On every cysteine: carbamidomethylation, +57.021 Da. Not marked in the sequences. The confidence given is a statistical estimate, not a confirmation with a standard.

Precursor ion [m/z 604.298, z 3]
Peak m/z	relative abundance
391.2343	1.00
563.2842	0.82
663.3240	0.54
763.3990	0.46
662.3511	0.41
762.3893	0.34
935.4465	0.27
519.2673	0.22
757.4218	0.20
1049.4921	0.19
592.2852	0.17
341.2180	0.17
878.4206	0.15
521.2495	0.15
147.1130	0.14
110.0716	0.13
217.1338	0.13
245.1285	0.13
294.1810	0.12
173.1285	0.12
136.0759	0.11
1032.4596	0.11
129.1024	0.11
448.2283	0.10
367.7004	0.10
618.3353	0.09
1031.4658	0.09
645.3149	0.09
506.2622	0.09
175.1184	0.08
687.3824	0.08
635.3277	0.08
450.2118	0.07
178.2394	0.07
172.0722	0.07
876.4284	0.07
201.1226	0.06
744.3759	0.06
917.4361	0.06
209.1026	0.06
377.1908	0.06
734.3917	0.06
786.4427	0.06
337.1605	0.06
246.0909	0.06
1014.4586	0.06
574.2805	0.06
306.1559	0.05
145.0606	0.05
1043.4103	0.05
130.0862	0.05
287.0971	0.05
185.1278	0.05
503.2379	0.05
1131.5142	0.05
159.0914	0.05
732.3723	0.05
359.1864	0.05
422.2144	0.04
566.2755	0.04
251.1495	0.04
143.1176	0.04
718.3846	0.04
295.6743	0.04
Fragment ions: y3 (391.2343); y5 (563.2842); b8 (663.3240); y7 (763.3990); y6 (662.3511); b9 (762.3893); y9 (935.4465); int. PAHAAA (519.2673); y10 (1049.4921); b7 (592.2852); y8 (878.4206); b6 (521.2495); y1 (147.1130); immonium H (110.0716); int. PF-CO (217.1338); int. PF (245.1285); y2 (294.1810); int. TV-CO (173.1285); y10-NH3 (1032.4596); y1-H2O (129.1024); int. PAHAA (448.2283); b12-NH3 (1031.4658); b8-H2O (645.3149); y4 (506.2622); a8 (635.3277); b5 (450.2118); int. NG (172.0722); b10 (876.4284); int. TV (201.1226); b9-H2O (744.3759); y9-H2O (917.4361); int. AH (209.1026); int. PAHA (377.1908); a9 (734.3917); int. PAH (306.1559); b2 (145.0606); y1-NH3 (130.0862); int. NGD (287.0971); b6-H2O (503.2379); b13-H2O (1131.5142); a5 (422.2144); y11-NH3^2 (566.2755)
Peptide matches:
1) GSPAHAAAVNGDTVGDPFK 99%
Matched intensity: 82%
Species: Moorella thermoacetica
Precursor neutral mass: 1809.872 Da
Order taken from the database: G1-S2, P3-H5

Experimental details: The specimen is from Moorella thermoacetica ATCC 39073. The sample: strain: ATCC 39073. Protein digestion was performed with trypsin. Instrument: Orbitrap Fusion Lumos, HCD.